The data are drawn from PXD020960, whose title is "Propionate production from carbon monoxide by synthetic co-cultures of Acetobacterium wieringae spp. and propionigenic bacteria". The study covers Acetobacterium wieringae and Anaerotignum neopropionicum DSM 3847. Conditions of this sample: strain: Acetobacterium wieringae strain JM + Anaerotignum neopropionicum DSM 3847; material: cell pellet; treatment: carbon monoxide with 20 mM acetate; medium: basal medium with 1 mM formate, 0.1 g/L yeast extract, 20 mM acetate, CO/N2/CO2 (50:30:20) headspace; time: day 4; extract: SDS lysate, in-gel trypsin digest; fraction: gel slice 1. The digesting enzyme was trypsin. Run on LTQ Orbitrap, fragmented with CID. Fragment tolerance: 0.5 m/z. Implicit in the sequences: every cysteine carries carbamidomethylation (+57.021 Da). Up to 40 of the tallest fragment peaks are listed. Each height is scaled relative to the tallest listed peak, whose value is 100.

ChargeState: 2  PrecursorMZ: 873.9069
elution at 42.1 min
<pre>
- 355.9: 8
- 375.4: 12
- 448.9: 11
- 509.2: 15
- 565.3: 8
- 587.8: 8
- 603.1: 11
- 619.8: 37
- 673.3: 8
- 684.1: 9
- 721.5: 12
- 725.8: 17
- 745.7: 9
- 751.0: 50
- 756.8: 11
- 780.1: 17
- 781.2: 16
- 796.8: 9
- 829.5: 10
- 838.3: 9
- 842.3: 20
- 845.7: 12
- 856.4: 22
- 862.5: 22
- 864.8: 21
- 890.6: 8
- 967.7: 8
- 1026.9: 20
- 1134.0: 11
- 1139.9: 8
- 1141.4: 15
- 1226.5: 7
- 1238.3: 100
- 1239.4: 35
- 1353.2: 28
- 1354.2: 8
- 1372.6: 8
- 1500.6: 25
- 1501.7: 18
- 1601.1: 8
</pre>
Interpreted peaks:
375.4	y3 +VEK
780.1	y6 +EEM(ox)
1141.4	y9 +DFV
1238.3	y10 +P
619.8	y10^2
1500.6	y12 +FD
751.0	y12^2
509.2	b4
721.5	b6 +PD
967.7	b8 +FV
1372.6	b11 +EEM(ox)
864.8	parent-18^2
1239.4	y10+i
1501.7	y12+i
Ranking:
1) VFFDPDFVEEM(ox)VEK - 99%
Mods: oxidation on M11 | Molecular formula: C81H115N15O26S | Explained intensity: 54% | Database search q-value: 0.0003 | Observed mass: 1745.799 Da | Order not shown by the fragments: V1-F2, F3-D4, F7-V8, E9-M11, V12-K14